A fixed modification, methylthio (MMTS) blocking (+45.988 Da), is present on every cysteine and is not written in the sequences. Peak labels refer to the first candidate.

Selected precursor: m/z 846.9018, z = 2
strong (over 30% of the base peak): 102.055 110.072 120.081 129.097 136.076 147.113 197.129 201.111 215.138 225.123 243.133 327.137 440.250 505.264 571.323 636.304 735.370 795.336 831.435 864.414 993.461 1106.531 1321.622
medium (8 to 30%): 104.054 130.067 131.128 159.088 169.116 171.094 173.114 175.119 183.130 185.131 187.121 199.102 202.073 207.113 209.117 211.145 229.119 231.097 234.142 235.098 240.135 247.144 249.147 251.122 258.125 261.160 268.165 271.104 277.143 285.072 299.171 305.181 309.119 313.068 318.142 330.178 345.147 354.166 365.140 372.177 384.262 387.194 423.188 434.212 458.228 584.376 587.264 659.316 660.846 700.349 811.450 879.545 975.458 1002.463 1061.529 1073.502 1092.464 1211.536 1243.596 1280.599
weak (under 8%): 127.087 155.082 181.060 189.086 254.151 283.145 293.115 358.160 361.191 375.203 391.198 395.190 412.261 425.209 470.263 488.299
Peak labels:
y1: 147.113
y2: 234.142
y3: 305.181
y5: 505.264
y6: 636.304
y7: 735.370
y8: 864.414
y9: 993.461
y10: 1106.531
y12: 1321.622
b2: 243.133
b3: 372.177
b5: 587.264
b6: 700.349
y9-H2O: 975.458
b2-H2O: 225.123
b3-H2O: 354.166
a1: 102.055
a2: 215.138
int EEV: 358.160
imm. M: 104.054
Leading candidate: ELESQLEEVMAEASK [0.99]
PTMs: none
Molecular formula: C70H117N17O29S
Bonds covered: 11 of 14
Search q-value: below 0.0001
Taxon: Gallus gallus
Measured neutral mass: 1691.789 Da
Order not shown by the fragments: E1-L2, S4-Q5, A11-E12

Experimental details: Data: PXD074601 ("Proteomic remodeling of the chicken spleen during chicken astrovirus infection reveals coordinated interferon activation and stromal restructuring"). The sample was taken from Gallus gallus. Sample details: strain: specific-pathogen-free White Leghorn; material: spleen; time: 4 days post-infection. The enzyme used for digestion was trypsin. Acquired on Q Exactive.